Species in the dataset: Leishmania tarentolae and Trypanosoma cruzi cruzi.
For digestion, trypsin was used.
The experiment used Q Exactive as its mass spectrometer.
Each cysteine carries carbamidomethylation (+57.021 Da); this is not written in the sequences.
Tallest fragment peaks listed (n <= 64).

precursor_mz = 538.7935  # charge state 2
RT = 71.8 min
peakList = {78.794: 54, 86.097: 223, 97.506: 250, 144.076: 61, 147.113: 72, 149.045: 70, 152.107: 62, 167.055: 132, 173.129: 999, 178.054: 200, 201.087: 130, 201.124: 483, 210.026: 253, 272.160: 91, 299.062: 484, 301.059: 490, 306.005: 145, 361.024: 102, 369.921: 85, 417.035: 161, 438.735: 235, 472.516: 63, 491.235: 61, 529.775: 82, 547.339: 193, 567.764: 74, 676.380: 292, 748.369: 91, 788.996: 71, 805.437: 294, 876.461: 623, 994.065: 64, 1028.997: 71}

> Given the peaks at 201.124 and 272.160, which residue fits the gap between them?
Observed difference: 71.036. Matching residue: alanine (A). Residue mass: 71.037.

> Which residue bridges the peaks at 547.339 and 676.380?
The two peaks differ by 129.041; this matches glutamate (E), residue mass 129.043.

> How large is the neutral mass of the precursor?
1075.572 Da, the result of (m/z minus 1.00728) times 2.

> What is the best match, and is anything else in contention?
SLAEEMLRK
Reliability: 0.99

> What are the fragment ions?
86.097 imm L/I; 147.113 y1; 173.129 a2; 201.087 int(AE); 201.124 b2; 272.160 b3; 438.735 y7²⁺; 547.339 y4; 676.380 y5; 876.461 y7

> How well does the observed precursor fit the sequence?
Using the theoretical m/z of 538.7921, one obtains an error of +2.7 ppm.